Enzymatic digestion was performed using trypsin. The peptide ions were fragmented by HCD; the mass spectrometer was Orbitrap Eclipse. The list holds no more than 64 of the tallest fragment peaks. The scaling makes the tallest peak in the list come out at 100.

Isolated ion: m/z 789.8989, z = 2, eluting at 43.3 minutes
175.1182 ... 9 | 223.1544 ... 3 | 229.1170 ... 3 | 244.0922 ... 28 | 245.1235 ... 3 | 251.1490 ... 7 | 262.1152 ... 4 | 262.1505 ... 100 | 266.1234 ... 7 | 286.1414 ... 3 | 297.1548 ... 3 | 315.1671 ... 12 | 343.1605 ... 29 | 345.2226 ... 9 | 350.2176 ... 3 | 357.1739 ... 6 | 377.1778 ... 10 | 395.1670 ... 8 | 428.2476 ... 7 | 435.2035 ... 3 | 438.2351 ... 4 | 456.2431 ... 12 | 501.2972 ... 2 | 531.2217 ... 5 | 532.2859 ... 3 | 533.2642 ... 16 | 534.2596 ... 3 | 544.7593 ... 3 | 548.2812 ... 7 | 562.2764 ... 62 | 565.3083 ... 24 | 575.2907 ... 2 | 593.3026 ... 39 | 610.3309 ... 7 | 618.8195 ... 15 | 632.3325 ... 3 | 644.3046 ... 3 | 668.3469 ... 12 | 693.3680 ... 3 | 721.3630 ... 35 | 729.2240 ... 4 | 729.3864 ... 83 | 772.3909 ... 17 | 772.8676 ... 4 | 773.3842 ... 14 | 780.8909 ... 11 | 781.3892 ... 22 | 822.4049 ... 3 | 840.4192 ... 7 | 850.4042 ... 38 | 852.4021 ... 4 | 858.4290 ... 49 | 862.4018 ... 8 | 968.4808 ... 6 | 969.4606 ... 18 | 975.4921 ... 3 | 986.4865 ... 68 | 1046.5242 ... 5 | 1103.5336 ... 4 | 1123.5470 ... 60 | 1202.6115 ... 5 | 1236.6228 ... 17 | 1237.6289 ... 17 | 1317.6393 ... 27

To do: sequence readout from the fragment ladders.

Precursor m/z 789.8989, charge 2+, neutral mass 1577.783 Da.

y ladder as read from the C-terminus, with water plus a proton (19.018) as the base:
y1 175.1182: +156.1004 = R
y2 262.1505: +87.0323 = S
y3 377.1778: +115.0273 = D
y 533.2642: +156.0864 = possibly R, or G + V (order not shown)
y 632.3325: +99.0683 = V
y 729.3864: +97.0539 = P
y 858.4290: +129.0426 = E
y 986.4865: +128.0575 = Q
y 1123.5470: +137.0605 = H
y 1236.6228: +113.0758 = L/I
Beyond the last y ion, up to the whole peptide (MH+): 342.17 = possibly R + W (order not shown)

The b series is read from the N-terminus and starts from a proton (1.007):
b 244.0922: +243.0849 = possibly D + Q, or E + N, or G + W (order not shown)
b 343.1605: +99.0683 = V
b 456.2431: +113.0826 = L/I
b 593.3026: +137.0595 = H
b 721.3630: +128.0604 = Q
b 850.4042: +129.0412 = E
b 1046.5242: +196.1200 = possibly P + V (order not shown)
b 1202.6115: +156.0873 = possibly R, or G + V (order not shown)
b 1317.6393: +115.0278 = D
Delta (MH+ - H2O - last b): 243.14 = possibly D + K, or R + S (order not shown)

Reading, N- to C-terminus: <243.0849>VLHQEPV<156.0873>DSR (unresolved stretches are given as masses). Any L could be I.

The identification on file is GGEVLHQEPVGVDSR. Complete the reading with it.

GGE weighs 243.086, for the gap of 243.0849.
GV weighs 156.090, for the gap of 156.0873.
Peptide mass: 1577.780 Da (calculated).

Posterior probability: 0.99
Matched peaks:
y1	175.1182
y2	262.1505
y3	377.1778
y5	533.2642
y6	632.3325
y7	729.3864
y8	858.4290
y9	986.4865
y10	1123.5470
y10^2	562.2764
y11	1236.6228
y11^2	618.8195
y12^2	668.3469
b3	244.0922
b4	343.1605
b5	456.2431
b6	593.3026
b7	721.3630
b8	850.4042
b10	1046.5242
b12	1202.6115
b13	1317.6393
y2-NH3	245.1235
y8-H2O	840.4192
y9-H2O	968.4808
y9-NH3	969.4606
b5-H2O	438.2351
b6-H2O	575.2907
a4	315.1671
a5	428.2476
a6	565.3083
a7	693.3680
a8	822.4049
precursor-H2O^2	780.8909
precursor-NH3^2	781.3892
int(LH-CO)	223.1544
int(EV)	229.1170
int(LH)	251.1490
int(HQ)	266.1234
int(GEV)	286.1414
int(VLH)	350.2176
int(HQE)	395.1670
y11 isotope	1237.6289